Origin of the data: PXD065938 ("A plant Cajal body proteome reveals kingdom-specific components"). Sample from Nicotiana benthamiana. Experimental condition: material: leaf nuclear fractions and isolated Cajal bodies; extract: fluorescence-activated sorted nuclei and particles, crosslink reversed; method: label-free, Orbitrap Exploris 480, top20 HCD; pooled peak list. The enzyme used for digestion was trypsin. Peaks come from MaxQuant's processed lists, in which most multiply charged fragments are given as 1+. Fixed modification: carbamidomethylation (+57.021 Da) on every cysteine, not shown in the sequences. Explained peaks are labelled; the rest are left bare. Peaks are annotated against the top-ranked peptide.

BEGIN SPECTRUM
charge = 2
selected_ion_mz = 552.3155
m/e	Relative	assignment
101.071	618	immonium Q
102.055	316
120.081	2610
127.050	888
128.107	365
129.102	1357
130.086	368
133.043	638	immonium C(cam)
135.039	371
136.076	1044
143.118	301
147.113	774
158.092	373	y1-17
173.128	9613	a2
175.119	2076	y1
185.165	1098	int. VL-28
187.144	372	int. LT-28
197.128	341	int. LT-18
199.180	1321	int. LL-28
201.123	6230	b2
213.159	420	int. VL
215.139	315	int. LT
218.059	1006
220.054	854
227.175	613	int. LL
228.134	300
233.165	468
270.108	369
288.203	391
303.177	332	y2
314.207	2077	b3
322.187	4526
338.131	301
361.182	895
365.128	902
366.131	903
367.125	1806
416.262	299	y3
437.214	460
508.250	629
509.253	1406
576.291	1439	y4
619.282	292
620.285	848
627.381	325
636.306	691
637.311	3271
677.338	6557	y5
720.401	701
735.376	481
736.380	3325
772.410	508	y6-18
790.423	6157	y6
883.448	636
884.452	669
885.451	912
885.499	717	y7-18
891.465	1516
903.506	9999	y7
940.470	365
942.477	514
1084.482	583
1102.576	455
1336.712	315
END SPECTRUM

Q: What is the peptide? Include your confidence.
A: TVLLTCIQR
Confidence in the match: 0.99
Alternatives: none found

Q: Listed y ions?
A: y1, y2, y3, y4, y5, y6 and y7.

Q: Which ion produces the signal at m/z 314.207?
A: m/z 314.207: b3, the first 3 residues (TVL), charge 1+.

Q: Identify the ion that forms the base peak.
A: m/z 903.506 = y7; the last 7 residues (LLTCIQR), charge 1+.

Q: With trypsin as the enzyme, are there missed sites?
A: No, none.